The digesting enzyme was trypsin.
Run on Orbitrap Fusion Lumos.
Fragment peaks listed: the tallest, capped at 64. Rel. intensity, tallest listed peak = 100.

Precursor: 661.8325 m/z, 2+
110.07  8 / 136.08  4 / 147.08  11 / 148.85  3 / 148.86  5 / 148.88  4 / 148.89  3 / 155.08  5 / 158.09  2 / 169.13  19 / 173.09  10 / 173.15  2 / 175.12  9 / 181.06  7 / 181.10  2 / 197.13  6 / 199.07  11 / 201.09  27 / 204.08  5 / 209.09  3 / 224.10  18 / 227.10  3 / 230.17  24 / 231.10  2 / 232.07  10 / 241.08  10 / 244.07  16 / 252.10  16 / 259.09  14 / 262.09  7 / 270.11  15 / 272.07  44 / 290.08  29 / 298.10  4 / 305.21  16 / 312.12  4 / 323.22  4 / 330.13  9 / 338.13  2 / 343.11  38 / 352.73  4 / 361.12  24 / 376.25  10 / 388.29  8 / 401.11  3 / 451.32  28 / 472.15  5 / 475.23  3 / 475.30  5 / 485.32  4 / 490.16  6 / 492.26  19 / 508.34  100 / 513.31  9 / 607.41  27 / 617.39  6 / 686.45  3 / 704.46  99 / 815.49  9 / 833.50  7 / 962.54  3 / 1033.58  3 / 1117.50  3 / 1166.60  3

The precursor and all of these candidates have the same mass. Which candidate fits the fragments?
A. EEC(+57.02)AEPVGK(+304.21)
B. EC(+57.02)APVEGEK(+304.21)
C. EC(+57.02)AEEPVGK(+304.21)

(C)

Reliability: 99%
Labelled peaks:
* 508.34 = y2+
* 704.46 = y4+
* 272.07 = b2-H2O+
* 343.11 = b3-H2O+
* 290.08 = b2+
* 451.32 = y1+
* 201.09 = int. AE
* 607.41 = y3+
* 361.12 = b3+
* 169.13 = int. PV-CO
* 305.21 = whole tag
* 259.09 = int. EE
* 173.09 = int. AE-CO
* 241.08 = int. EE-H2O
* 232.07 = int. C(+57.02)A
* 330.13 = int. AEE
* 815.49 = y5-H2O+
* 262.09 = a2+
* 833.50 = y5+
* 197.13 = int. PV
* 490.16 = b4+
* 204.08 = int. C(+57.02)A-CO
* 472.15 = b4-H2O+
* 312.12 = int. AEE-H2O
* 352.73 = y4++
* 227.10 = int. EP
* 209.09 = int. EP-H2O
* 962.54 = y6+
* 686.45 = y4-H2O+
* 1033.58 = y7+
* 231.10 = int. EE-CO